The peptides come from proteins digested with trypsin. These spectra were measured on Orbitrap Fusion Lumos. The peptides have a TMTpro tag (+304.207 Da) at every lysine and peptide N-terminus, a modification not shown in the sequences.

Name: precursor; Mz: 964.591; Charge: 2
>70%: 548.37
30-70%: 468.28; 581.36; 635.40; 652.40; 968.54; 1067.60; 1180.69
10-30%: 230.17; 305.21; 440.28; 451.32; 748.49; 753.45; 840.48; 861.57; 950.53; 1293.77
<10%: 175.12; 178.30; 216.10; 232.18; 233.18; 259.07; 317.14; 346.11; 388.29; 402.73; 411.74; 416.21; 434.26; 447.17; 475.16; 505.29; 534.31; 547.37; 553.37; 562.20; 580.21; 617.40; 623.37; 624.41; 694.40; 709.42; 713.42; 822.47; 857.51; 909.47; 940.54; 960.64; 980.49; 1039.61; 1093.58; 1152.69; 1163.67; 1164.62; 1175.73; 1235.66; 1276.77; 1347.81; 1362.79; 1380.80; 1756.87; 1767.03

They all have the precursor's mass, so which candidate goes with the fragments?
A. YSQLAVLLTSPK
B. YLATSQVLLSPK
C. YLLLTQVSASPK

YLATSQVLLSPK, option B. Series b and y, matched ions: 6 for A, 19 for B and 8 for C.

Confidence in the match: confident
Peak labels: 216.10 [int. SQ], 305.21 [cleaved tag], 317.14 [int. TSQ], 416.21 [int. TSQV], 440.28 [a1], 451.32 [y1], 468.28 [b1], 548.37 [y2], 553.37 [a2], 581.36 [b2], 617.40 [y3-18], 624.41 [a3], 635.40 [y3], 652.40 [b3], 748.49 [y4], 753.45 [b4], 822.47 [b5-18], 840.48 [b5], 861.57 [y5], 940.54 [a6], 950.53 [b6-18], 960.64 [y6], 968.54 [b6], 1039.61 [a7], 1067.60 [b7], 1152.69 [a8], 1163.67 [b8-17], 1175.73 [y8], 1180.69 [b8], 1276.77 [y9], 1293.77 [b9], 1347.81 [y10], 1362.79 [b10-18], 1380.80 [b10]